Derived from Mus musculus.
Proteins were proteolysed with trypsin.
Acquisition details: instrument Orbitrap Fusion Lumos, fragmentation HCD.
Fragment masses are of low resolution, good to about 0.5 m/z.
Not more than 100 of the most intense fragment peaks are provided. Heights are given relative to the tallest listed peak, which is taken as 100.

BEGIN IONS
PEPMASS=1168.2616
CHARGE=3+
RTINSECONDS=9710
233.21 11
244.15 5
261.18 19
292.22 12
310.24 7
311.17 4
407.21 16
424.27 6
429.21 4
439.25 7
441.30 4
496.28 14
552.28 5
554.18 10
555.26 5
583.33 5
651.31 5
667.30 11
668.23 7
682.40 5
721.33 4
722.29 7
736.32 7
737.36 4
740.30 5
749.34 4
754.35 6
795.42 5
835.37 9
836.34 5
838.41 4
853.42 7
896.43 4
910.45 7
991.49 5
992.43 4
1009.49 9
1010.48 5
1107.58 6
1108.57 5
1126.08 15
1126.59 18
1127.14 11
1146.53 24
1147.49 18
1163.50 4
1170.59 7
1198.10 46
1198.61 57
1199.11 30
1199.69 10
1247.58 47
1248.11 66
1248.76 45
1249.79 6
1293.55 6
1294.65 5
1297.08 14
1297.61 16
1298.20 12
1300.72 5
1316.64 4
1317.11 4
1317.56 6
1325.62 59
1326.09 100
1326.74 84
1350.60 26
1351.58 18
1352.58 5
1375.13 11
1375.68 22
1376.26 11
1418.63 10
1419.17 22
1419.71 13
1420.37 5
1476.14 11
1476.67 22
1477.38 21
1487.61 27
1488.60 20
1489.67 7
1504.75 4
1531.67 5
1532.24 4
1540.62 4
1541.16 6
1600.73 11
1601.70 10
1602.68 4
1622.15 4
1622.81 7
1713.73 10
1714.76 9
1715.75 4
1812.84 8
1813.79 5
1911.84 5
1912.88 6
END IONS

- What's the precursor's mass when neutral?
  Mass (neutral) 3501.763 Da, computed as (m/z − 1.00728) × 3.

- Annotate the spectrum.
  310.24 (y2 +YK) | 496.28 (y3 +W) | 1146.53 (y9) | 1293.55 (y10 +F) | 1350.60 (y11 +G) | 1487.61 (y12 +H) | 1600.73 (y13 +L) | 1713.73 (y14 +L) | 1812.84 (y15 +V) | 1911.84 (y16 +V) | 1126.08 (y19++ +PEI) | 1198.10 (y21++ +GS) | 1248.11 (y22++ +V) | 1297.61 (y23++ +V) | 1326.09 (y24++ +G) | 1375.68 (y25++ +V) | 1419.17 (y26++ +S) | 1476.67 (y27++ +D) | 261.18 (b2 +IF) | 424.27 (b3 +Y) | 552.28 (b4 +Q) | 667.30 (b5 +D) | 754.35 (b6 +S) | 853.42 (b7 +V) | 910.45 (b8 +G) | 1009.49 (b9 +V) | 292.22 (y2-H2O) | 407.21 (b3-NH3) | 736.32 (b6-H2O) | 835.37 (b7-H2O) | 991.49 (b9-H2O) | 233.21 (a2) | 1010.48 (b9 13C) | 1147.49 (y9 13C) | 1294.65 (y10 13C) | 1351.58 (y11 13C) | 1488.60 (y12 13C) | 1601.70 (y13 13C) | 1714.76 (y14 13C) | 1813.79 (y15 13C) | 1912.88 (y16 13C)

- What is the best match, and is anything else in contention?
  IFYQDSVGVVGSPEIVVLLHGFPTSSYDWYK
Conf.: very high